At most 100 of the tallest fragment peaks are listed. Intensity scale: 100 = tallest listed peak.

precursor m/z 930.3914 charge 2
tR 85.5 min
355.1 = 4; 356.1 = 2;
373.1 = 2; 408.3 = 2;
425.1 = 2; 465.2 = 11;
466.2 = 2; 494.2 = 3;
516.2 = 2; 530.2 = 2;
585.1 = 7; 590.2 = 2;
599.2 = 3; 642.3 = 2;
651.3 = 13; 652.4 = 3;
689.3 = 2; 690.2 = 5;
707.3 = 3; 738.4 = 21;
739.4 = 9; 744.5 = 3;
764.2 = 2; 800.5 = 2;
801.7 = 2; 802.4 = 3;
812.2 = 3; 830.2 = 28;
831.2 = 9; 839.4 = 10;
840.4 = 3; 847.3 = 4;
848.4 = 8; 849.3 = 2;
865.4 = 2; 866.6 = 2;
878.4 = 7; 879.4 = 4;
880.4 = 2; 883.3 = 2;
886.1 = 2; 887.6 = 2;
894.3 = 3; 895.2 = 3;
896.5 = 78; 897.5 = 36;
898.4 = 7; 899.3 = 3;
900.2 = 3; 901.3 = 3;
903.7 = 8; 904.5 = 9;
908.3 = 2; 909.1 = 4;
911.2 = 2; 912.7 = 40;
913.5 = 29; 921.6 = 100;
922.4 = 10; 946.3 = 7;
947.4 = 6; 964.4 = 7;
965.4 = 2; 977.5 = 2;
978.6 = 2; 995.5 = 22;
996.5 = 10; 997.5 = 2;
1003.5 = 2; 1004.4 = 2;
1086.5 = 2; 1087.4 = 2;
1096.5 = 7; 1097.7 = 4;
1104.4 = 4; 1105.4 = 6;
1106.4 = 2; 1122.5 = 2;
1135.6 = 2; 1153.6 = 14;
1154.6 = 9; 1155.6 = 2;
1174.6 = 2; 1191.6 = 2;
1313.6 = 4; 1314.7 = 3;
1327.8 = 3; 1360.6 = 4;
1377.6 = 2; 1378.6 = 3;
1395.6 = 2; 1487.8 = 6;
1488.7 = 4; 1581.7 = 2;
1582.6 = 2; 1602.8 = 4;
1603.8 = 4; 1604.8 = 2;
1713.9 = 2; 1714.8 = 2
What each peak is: 355.1 b3-H2O+, 373.1 b3+, 408.3 y3+, 465.2 y4+, 466.2 y4+ M+1, 530.2 b4-NH3+, 651.3 y5+, 652.4 y5+ M+1, 690.2 b5-NH3+, 707.3 b5+, 738.4 y6+, 739.4 y6+ M+1, 744.5 y13++, 764.2 b6+, 839.4 y7+, 840.4 y7+ M+1, 847.3 b7-H2O+, 848.4 b7-NH3+, 849.3 b7-NH3+ M+1, 865.4 b7+, 878.4 y8-H2O+, 896.5 y8+, 897.5 y8+ M+1, 921.6 prec-H2O++, 946.3 b8-H2O+, 964.4 b8+, 965.4 b8+ M+1, 995.5 y9+, 996.5 y9+ M+1, 1003.5 b9-H2O+, 1004.4 b9-NH3+, 1096.5 y10+, 1097.7 y10+ M+1, 1104.4 b10-H2O+, 1105.4 b10-NH3+, 1106.4 b10-NH3+ M+1, 1122.5 b10+, 1135.6 y11-H2O+, 1153.6 y11+, 1154.6 y11+ M+1, 1191.6 b11-H2O+, 1313.6 y12+, 1314.7 y12+ M+1, 1377.6 b12-H2O+, 1378.6 b12-NH3+, 1395.6 b12+, 1581.7 b14-H2O+, 1602.8 y14+, 1603.8 y14+ M+1
Possible peptides:
1. QEDC(pam)C(cam)GTVGTSWGFNK (0.90)
Calculated mass: 1858.7614 Da
Precursor mass error: +3.7 ppm
Species: Homo sapiens

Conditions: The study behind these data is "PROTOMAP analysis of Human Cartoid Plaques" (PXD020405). organism=Homo sapiens. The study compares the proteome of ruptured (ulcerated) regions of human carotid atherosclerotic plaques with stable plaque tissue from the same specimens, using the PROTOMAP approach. The sample: material: carotid atherosclerotic plaque tissue; clinical group: carotid atherosclerosis; method: SDS-PAGE in-gel tryptic digest, label-free LC-MS/MS; fraction: gel band 2. Digestion protease: trypsin. Peptides were fragmented with CID. Fragment tolerance: 0.5 m/z.